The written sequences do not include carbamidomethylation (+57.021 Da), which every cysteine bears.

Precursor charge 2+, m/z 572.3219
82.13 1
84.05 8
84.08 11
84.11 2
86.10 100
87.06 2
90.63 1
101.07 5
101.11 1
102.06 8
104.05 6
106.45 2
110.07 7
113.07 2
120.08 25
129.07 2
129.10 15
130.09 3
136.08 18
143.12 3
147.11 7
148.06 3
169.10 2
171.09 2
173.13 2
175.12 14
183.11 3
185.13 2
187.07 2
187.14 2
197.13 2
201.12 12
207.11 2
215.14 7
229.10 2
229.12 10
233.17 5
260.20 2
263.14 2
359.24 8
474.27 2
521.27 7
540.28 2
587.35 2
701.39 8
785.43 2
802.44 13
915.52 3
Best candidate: LDITNLDAIR (low) / LDITNIDAIR (low)
Mass alone cannot separate the I and L versions.
Fragment matches (best match):
imm(L/I)	86.10
y1	175.12
y7	802.44
a2	201.12
b2	229.12
y6	701.39
y3	359.24
internal IT	215.14
y8	915.52
y4	474.27
imm(N)	87.06
internal IT-CO	187.14
internal IT-H2O	197.13
internal AI	185.13
y5	587.35
internal DA	187.07

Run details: Conditions of this sample: organism: human gut metagenome; material: feces. The protease used was trypsin. MS/MS acquired on Q Exactive HF.